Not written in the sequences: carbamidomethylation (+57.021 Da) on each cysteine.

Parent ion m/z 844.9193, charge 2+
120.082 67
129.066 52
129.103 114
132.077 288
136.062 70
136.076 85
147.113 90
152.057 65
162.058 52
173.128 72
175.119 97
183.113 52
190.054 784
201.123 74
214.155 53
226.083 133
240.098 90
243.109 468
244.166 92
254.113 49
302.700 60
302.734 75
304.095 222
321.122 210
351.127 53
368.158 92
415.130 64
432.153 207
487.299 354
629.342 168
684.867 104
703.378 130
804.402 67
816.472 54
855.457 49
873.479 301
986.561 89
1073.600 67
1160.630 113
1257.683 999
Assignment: [+42.0106]-M[+15.9949]NQPSSLGLTDSRPK (confident)
Formula: C69H117N21O26S
Monoisotopic mass: 1687.8199 Da
Precursor error: +2.4 ppm
Intensity explained: 78%
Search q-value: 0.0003
Taxon: Caenorhabditis elegans
Marked peaks: [(129.103, "y(1)-18"), (147.113, "y(1)"), (162.058, "a(1)"), (173.128, "int(SL-28)"), (183.113, "int(SL-18)"), (190.054, "b(1)"), (201.123, "int(SL)"), (240.098, "b(2)-64"), (243.109, "int(NQ)"), (244.166, "y(2)"), (304.095, "b(2)"), (368.158, "b(3)-64"), (415.130, "b(3)-17"), (432.153, "b(3)"), (487.299, "y(4)"), (629.342, "y(12)(2+)"), (684.867, "y(13)-17(2+)"), (703.378, "y(6)"), (816.472, "y(7)"), (855.457, "y(8)-18"), (873.479, "y(8)"), (986.561, "y(9)"), (1073.600, "y(10)"), (1160.630, "y(11)"), (1257.683, "y(12)")]

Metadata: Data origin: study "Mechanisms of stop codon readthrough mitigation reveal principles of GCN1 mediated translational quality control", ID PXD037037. The study's record names Caenorhabditis elegans and Homo sapiens. Worm lysates were used for GFP-Trap or UV-crosslinked biotinylated-probe mRNA pull-down. Bound proteins were digested on-bead with the iST kit (trypsin) and measured label-free on a Q Exactive HF. Enzyme used for proteolysis: trypsin. Instrument used: Q Exactive HF. Fragmentation used: HCD.